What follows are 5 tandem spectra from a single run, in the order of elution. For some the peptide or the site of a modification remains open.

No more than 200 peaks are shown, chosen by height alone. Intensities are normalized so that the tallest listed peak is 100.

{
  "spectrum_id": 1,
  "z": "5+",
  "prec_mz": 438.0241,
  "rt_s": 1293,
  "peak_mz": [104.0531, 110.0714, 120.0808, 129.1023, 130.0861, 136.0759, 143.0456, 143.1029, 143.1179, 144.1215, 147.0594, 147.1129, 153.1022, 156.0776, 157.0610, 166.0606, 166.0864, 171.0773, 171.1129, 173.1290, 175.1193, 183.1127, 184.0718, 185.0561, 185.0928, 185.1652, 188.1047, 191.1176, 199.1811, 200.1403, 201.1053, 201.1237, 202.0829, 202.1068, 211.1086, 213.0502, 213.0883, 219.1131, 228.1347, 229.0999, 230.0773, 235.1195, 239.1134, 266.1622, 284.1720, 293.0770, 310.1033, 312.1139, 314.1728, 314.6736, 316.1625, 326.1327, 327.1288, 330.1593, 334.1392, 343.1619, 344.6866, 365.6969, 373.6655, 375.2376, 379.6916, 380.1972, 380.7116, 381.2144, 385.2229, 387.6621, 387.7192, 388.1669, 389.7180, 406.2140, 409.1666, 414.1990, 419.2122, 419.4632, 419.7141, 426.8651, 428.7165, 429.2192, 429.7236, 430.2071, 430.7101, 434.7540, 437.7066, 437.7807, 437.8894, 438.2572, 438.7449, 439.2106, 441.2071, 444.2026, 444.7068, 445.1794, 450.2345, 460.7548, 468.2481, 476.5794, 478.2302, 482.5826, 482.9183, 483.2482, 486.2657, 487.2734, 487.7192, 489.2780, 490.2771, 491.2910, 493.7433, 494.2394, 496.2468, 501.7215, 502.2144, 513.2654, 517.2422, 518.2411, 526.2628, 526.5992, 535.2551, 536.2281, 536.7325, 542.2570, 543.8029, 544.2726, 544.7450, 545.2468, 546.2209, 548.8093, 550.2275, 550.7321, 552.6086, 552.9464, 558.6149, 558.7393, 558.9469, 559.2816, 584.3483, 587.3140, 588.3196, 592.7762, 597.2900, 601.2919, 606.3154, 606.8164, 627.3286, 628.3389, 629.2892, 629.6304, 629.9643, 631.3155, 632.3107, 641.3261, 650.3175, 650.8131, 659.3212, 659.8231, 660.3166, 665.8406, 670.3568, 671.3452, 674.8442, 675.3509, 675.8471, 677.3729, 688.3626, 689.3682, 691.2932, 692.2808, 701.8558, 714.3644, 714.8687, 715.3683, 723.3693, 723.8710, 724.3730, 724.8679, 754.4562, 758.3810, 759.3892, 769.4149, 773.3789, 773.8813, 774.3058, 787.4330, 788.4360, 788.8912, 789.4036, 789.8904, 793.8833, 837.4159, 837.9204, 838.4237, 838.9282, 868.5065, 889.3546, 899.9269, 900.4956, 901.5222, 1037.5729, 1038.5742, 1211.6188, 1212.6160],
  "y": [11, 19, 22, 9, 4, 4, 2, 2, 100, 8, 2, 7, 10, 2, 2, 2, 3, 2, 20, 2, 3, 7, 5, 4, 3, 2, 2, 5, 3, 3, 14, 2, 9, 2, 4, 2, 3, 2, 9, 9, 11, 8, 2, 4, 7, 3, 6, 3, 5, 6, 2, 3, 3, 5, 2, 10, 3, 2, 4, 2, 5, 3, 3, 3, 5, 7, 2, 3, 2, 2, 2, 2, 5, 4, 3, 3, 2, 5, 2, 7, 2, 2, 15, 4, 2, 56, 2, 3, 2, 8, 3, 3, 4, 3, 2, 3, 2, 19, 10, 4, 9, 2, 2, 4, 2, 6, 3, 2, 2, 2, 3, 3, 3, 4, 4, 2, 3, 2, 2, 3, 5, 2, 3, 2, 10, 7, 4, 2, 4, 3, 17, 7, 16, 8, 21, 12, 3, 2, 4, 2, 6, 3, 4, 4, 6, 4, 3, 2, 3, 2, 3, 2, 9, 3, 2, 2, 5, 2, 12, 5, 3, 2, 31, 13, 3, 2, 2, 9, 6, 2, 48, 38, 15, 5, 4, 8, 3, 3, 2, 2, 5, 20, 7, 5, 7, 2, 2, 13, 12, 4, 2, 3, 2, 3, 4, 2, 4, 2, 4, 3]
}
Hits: {"GILNDPMPHC[+71.0371]HIVTTTTHK": "fairly high"}
Peaks accounted for:
imm. M	104.0531
imm. H	110.0714
y1-H2O	129.1023
y1-NH3	130.0861
a2	143.1179
a2 isotope	144.1215
y1	147.1129
b2-H2O	153.1022
b2	171.1129
internal VT-CO	173.1290
internal VT-H2O	183.1127
internal DP-CO	185.0928
internal LN-CO	200.1403
internal PM-CO	201.1053
internal VT	201.1237
internal ND-CO	202.0829
internal PM-CO isotope	202.1068
internal DP	213.0883
internal LN	228.1347
internal PM	229.0999
internal ND	230.0773
internal PH	235.1195
internal TH	239.1134
y2-H2O	266.1622
y2	284.1720
internal HC[+71.0371]	312.1139
internal NDP	327.1288
internal LND	343.1619
y6++	344.6866
y3	385.2229
internal PHC[+71.0371]	409.1666
internal TTTH	441.2071
y11+++	450.2345
y12+++	482.5826
y12+++ isotope	482.9183
y12+++ 2nd isotope	483.2482
y4	486.2657
y4 isotope	487.2734
b5	513.2654
y13+++	526.2628
y13+++ isotope	526.5992
internal PHC[+71.0371]H	546.2209
y14+++	558.6149
y14+++ isotope	558.9469
y14+++ 2nd isotope	559.2816
y5	587.3140
y5 isotope	588.3196
b16+++	601.2919
y10++	606.3154
y10++ isotope	606.8164
y11-H2O++	665.8406
y6-H2O	670.3568
y11++	674.8442
y11++ isotope	675.3509
y11++ 2nd isotope	675.8471
y6	688.3626
y6 isotope	689.3682
y12-H2O++	714.3644
y12-H2O++ isotope	714.8687
y12-H2O++ 2nd isotope	715.3683
y12++	723.3693
y12++ isotope	723.8710
y12++ 2nd isotope	724.3730
internal PHC[+71.0371]HIV	758.3810
internal PHC[+71.0371]HIV isotope	759.3892
y7-H2O	769.4149
y7	787.4330
y7 isotope	788.4360
y13++	788.8912
y14++	837.4159
y14++ isotope	837.9204
y14++ 2nd isotope	838.4237
y14++ 3rd isotope	838.9282
y9	1037.5729
y9 isotope	1038.5742
y10	1211.6188
y10 isotope	1212.6160
Likely also present: FADLNAVPRPSK (3+), giving b2 219.1131, b3 334.1392, y5 584.3483, y7 754.4562, y8 868.5065

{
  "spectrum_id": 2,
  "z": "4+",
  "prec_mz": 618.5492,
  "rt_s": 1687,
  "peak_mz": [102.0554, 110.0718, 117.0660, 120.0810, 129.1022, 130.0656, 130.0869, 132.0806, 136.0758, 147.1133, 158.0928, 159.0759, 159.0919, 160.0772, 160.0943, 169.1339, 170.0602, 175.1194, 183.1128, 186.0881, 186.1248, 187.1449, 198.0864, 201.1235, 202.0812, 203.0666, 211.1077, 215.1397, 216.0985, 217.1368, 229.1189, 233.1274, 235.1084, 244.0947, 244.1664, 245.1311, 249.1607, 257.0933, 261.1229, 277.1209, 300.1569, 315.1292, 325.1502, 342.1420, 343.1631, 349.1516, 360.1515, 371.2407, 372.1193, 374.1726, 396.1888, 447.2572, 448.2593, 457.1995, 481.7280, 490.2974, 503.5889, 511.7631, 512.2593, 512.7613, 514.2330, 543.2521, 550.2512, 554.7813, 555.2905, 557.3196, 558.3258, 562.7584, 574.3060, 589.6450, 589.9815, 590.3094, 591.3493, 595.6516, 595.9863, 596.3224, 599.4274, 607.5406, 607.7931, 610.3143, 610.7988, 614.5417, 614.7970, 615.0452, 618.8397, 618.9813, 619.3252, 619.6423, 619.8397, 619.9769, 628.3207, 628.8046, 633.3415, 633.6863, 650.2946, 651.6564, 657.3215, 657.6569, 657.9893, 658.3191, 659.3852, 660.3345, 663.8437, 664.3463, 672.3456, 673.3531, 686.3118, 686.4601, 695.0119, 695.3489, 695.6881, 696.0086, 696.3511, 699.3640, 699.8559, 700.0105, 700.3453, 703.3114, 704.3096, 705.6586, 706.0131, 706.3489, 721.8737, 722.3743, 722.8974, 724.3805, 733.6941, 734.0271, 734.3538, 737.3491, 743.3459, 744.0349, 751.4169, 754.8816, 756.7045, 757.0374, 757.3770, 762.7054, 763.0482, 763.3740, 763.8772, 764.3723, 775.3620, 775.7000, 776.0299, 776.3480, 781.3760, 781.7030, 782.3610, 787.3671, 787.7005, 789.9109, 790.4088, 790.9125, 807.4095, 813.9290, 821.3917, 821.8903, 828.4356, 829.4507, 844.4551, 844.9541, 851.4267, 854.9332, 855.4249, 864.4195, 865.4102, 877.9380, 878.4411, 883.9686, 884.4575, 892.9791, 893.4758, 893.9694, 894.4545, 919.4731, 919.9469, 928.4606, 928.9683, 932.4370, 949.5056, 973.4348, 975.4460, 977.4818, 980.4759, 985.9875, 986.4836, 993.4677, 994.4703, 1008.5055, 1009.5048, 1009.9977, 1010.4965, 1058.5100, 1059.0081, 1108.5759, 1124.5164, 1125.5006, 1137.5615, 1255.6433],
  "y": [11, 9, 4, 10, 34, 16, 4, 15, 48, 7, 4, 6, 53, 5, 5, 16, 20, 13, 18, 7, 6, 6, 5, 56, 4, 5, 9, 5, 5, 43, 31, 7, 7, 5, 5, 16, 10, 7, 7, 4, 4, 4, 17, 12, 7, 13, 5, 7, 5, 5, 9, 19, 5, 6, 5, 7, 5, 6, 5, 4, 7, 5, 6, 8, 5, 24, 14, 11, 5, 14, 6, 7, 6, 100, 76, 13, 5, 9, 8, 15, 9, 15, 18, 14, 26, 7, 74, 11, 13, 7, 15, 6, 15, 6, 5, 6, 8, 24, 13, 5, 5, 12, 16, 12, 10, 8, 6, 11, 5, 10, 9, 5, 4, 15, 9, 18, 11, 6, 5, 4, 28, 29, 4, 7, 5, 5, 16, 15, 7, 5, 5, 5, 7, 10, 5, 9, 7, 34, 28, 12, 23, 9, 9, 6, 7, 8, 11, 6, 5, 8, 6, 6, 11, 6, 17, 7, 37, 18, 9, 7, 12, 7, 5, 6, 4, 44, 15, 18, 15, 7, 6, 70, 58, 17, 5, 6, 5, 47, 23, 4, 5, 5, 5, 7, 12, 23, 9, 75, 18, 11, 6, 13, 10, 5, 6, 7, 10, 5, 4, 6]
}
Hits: {"WSDIDFEANKKDGHGVDWPVR": "medium"}
Peaks accounted for:
imm. E	102.0554
imm. H	110.0718
imm. F	120.0810
y1-NH3	158.0928
imm. W	159.0919
imm. W isotope	160.0943
y1	175.1194
y3++	186.1248
y3	371.2407
y9++	511.7631
y4	557.3196
y4 isotope	558.3258
y17+++	657.3215
y5	672.3456
y5 isotope	673.3531
y18+++	695.0119
y18+++ isotope	695.3489
y18+++ 2nd isotope	695.6881
y14++	789.9109
y14++ isotope	790.4088
y14++ 2nd isotope	790.9125
y7	828.4356
Likely also present: SGTNPYTLDEAAFKEEMTSQKK (4+), giving y1 147.1133, b4 360.1515, y4 490.2974, y5 591.3493, y7 851.4267, y8 980.4759, y10 1255.6433

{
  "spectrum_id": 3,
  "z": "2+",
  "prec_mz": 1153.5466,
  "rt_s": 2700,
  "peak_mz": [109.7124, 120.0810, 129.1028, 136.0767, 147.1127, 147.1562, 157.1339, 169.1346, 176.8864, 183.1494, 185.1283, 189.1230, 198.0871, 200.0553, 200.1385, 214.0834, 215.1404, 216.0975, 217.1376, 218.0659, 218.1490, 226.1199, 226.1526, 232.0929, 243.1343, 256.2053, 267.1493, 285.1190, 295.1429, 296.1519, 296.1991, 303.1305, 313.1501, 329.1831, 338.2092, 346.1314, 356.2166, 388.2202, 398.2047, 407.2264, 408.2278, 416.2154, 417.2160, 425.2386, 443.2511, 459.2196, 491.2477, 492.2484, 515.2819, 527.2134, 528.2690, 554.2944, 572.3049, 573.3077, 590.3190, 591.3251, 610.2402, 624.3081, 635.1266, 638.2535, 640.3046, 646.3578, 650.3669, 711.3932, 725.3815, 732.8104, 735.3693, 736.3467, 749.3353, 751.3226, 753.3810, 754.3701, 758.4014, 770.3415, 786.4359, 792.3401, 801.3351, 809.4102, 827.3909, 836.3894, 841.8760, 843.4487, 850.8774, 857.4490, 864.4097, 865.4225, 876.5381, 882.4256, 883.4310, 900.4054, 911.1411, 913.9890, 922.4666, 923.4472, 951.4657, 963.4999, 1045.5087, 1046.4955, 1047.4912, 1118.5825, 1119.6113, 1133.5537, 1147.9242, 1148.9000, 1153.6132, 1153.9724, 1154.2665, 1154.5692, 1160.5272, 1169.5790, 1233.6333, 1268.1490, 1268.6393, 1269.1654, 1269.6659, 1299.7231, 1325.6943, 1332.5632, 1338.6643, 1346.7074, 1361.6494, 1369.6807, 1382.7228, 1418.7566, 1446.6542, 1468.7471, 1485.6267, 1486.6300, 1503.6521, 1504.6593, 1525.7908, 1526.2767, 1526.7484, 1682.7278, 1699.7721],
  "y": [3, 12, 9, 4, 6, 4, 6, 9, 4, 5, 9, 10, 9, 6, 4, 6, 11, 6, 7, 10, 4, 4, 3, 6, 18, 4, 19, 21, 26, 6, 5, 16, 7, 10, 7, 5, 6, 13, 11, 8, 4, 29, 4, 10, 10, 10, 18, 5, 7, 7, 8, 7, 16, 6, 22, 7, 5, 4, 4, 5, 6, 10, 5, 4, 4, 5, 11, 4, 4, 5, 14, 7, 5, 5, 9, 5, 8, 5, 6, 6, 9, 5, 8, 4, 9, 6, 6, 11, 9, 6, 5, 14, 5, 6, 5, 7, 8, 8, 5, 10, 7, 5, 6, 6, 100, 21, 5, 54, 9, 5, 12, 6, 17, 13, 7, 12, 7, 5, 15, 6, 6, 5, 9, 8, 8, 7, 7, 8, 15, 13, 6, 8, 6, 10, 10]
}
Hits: unidentified

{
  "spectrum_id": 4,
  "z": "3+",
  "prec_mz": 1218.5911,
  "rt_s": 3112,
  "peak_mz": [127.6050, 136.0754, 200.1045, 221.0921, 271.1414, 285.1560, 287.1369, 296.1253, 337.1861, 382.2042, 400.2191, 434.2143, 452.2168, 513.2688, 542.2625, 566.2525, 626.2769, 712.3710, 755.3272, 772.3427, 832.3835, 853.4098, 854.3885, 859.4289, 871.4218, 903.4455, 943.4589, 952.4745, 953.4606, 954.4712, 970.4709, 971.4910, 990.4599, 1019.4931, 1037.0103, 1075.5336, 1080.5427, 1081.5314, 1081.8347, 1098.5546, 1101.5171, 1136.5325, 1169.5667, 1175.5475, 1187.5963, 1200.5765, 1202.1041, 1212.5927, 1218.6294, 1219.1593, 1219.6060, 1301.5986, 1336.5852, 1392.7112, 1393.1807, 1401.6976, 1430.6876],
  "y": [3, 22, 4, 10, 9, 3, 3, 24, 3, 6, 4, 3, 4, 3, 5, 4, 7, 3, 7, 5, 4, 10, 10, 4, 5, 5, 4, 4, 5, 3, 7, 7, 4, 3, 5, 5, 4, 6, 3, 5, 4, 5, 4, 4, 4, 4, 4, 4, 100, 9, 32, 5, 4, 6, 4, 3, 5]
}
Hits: unidentified

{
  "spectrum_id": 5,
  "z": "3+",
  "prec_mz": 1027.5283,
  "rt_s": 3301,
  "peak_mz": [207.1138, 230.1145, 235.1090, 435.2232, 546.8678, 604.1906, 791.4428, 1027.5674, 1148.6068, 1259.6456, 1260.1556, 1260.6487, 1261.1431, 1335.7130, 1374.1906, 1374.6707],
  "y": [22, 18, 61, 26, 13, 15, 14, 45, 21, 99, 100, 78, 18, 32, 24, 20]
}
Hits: {"SFVTQPTLSMQVQKLEDELDIQIFDR": "low"}
Peaks accounted for:
a2	207.1138
internal TQ	230.1145
b2	235.1090
b4	435.2232
y6	791.4428
y9	1148.6068
y21++	1259.6456
y21++ isotope	1260.1556
y21++ 2nd isotope	1260.6487
y21++ 3rd isotope	1261.1431
y23++	1374.1906
y11-H2O	1374.6707

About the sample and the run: Organisms in this study: Cellulophaga lytica and Pseudosulfitobacter pseudonitzschiae. Recorded for this sample: material: cells from agar colonies; medium: RMAR agar (1.2% agar). Digestion: trypsin. The fragmentation method was HCD, and the measurements were made on Orbitrap Exploris 480.